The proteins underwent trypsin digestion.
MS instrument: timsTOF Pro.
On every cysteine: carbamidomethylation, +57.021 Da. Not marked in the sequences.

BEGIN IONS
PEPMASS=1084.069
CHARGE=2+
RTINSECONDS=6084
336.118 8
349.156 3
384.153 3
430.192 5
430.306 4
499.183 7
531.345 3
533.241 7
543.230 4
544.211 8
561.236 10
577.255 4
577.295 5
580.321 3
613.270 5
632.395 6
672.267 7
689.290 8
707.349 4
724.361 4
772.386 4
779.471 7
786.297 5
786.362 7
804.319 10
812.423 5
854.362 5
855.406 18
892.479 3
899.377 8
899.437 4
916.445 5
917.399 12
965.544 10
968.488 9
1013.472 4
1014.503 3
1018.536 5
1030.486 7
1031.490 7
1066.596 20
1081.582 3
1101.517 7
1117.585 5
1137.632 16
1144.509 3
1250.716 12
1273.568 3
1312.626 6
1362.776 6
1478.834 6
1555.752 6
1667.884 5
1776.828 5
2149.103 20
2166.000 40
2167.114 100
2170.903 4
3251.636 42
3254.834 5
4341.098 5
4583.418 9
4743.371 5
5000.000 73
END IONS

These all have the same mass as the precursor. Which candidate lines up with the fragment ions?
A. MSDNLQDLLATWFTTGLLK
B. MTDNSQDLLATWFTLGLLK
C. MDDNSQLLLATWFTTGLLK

Option: A; peptide: MSDNLQDLLATWFTTGLLK. Match counts for b and y ions: 16 for A, 2 for B and 13 for C.

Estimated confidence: 99%
Annotation:
- 430.192: int. SDNL
- 430.306: y4+
- 531.345: y5+
- 533.241: a5+
- 543.230: b5-H2O+
- 544.211: b5-NH3+
- 561.236: b5+
- 632.395: y6+
- 672.267: b6-NH3+
- 689.290: b6+
- 779.471: y7+
- 786.297: b7-H2O+
- 804.319: b7+
- 899.377: b8-H2O+
- 917.399: b8+
- 965.544: y8+
- 1013.472: b9-NH3+
- 1018.536: y18++
- 1030.486: b9+
- 1031.490: b9+ 13C
- 1066.596: y9+
- 1101.517: b10+
- 1137.632: y10+
- 1250.716: y11+
- 1478.834: y13+
- 1776.828: b16-H2O+
- 2167.114: parent+
Apparently also in the isolation window: DGYYIGGQCAIIMFDVTSR, 2+, precursor 1083.52. Ions: b3+ 336.118, b4+ 499.183, y5+ 577.295, y6+ 724.361, b8+ 854.362, y7+ 855.406, y8+ 968.488